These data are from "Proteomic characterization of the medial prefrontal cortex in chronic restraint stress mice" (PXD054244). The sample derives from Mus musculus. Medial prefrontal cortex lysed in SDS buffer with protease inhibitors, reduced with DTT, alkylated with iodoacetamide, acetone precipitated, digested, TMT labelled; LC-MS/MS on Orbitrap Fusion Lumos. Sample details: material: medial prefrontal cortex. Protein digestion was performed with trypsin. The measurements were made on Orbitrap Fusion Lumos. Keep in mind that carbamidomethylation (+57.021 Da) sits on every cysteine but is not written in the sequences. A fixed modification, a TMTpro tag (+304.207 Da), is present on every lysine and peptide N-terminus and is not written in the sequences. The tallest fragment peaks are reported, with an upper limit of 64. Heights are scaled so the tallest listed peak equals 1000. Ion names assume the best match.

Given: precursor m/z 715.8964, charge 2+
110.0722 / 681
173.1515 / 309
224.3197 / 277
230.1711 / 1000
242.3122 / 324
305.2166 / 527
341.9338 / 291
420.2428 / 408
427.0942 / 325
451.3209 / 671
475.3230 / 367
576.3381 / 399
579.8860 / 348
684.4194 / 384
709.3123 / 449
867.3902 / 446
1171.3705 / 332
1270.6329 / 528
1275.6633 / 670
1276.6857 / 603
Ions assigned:
cleaved tag: 305.2166
b1: 420.2428
y1: 451.3209
b3: 709.3123
b5: 867.3902
Matches: {"DCESALK": "95%"}
Modifications: only the fixed ones
Elemental formula: C48[13C]14H105N11[15N]4O20S
Calculated mass: 1429.7732 Da
Cleavages seen: 4 of 6
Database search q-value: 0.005
Species: Mus musculus
Measured neutral mass: 1429.778 Da